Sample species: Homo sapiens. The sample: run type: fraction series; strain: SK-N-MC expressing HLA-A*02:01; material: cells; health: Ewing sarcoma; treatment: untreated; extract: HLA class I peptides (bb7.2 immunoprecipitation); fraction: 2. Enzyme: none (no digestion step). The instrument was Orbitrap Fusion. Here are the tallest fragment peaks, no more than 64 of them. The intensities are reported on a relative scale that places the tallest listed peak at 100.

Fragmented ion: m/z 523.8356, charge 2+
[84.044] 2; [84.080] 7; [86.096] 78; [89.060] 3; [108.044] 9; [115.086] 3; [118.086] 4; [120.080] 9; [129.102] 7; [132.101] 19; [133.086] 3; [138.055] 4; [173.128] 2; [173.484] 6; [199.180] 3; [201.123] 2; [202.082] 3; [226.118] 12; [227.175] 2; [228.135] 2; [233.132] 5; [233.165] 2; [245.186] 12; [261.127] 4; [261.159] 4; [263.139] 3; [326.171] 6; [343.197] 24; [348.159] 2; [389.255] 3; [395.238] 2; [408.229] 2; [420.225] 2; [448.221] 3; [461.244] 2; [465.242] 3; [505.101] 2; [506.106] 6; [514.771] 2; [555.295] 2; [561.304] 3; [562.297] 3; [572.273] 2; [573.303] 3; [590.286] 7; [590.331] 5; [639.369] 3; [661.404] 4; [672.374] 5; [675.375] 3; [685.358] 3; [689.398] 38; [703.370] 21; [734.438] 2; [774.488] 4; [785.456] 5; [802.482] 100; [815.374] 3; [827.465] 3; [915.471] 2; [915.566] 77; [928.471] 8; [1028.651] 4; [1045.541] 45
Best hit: KLFSNVLIL, 98%
PTMs: none
Precursor mass error: +2.9 ppm
Observed mass: 1045.657 Da
Annotation: 132.101 = y1, 245.186 = y2, 389.255 = b3, 590.331 = b5, 689.398 = b6, 802.482 = b7, 915.566 = b8, 227.175 = y2-H2O, 573.303 = b5-NH3, 672.374 = b6-NH3, 785.456 = b7-NH3, 661.404 = a6, 774.488 = a7, 202.082 = internal SN, 233.165 = internal LF-CO, 261.159 = internal LF, 448.221 = internal FSNV, 84.080 = immonium K-NH3, 86.096 = immonium L/I, 120.080 = immonium F
Probable second peptide in the scan: M(+15.99)ISLEIPQV (2+, m/z 523.29): 118.086 = y1, 261.127 = b2, 343.197 = y3, 348.159 = b3, 461.244 = b4, 590.286 = b5, 703.370 = b6